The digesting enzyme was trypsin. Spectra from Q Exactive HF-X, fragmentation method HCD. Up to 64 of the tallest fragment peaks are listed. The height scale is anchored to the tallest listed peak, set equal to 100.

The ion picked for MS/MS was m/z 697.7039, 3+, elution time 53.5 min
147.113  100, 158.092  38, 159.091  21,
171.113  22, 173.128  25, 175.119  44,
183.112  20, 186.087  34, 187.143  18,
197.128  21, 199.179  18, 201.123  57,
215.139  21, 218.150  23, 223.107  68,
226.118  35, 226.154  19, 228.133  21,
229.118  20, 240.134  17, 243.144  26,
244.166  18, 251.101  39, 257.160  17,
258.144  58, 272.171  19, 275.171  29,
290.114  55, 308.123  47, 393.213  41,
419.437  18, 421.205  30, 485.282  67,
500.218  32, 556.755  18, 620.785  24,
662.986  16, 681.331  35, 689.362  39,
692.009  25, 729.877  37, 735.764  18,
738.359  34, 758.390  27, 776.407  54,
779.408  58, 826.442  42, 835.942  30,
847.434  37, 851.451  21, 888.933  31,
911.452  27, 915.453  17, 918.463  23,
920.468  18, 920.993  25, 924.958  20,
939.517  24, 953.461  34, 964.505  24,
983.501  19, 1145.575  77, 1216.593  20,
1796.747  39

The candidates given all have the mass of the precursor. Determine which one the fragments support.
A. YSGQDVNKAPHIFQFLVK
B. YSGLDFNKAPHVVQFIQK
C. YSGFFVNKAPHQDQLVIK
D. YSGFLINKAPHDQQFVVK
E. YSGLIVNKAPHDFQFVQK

E - YSGLIVNKAPHDFQFVQK. Counting the matched b and y ions gives 5 for A, 8 for B, 5 for C, 6 for D and 13 for E.

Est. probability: 99%
Peak identities:
| m/z | ion |
|---|---|
| 147.113 | y1 |
| 223.107 | a2 |
| 251.101 | b2 |
| 257.160 | y2-H2O |
| 258.144 | y2-NH3 |
| 275.171 | y2 |
| 290.114 | b3-H2O |
| 308.123 | b3 |
| 393.213 | a4 |
| 421.205 | b4 |
| 729.877 | y12²⁺ |
| 779.408 | y13²⁺ |
| 835.942 | y14²⁺ |
| 911.452 | y7 |
| 920.993 | y16²⁺ |
| 964.505 | y17²⁺ |
| 1145.575 | y9 |
| 1216.593 | y10 |